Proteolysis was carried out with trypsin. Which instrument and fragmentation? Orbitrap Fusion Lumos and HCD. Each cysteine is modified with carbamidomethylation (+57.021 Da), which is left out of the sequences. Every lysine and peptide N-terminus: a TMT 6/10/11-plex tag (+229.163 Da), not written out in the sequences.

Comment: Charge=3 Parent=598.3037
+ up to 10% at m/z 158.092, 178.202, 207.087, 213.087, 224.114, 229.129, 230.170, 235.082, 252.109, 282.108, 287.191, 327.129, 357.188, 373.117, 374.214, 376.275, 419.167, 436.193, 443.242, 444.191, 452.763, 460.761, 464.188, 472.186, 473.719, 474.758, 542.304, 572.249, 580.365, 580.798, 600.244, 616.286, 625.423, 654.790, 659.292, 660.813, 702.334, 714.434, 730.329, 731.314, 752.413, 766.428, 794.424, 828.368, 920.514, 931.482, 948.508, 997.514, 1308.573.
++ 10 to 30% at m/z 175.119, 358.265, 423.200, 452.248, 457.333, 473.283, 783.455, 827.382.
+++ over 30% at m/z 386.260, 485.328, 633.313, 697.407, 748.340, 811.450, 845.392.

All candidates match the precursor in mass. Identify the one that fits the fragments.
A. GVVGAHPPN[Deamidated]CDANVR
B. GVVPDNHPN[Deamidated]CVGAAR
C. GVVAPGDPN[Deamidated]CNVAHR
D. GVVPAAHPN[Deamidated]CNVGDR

GVVPDNHPN[Deamidated]CVGAAR, labeled B.

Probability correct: 99%
Fragment ions:
y1-NH3+	158.092
y1+	175.119
internal-PD	213.087
internal-NH-CO	224.114
y2-NH3+	229.129
intact tag	230.170
internal-NH	252.109
b1+	287.191
internal-PDN	327.129
y4-NH3+	357.188
a2+	358.265
internal-PN[Deamidated]C	373.117
y4+	374.214
b2+	386.260
y8++	423.200
a3+	457.333
internal-PDNH	464.188
internal-PN[Deamidated]CV	472.186
y5+	473.283
b7++	474.758
b3+	485.328
b9++	580.798
internal-PN[Deamidated]CVGA	600.244
y6-NH3+	616.286
y6+	633.313
y12++	654.790
b10++	660.813
b5+	697.407
y7-NH3+	731.314
y7+	748.340
a6+	783.455
b6-NH3+	794.424
b6+	811.450
y8-NH3+	828.368
y8+	845.392
a7+	920.514
b7-NH3+	931.482
b7+	948.508
y12+	1308.573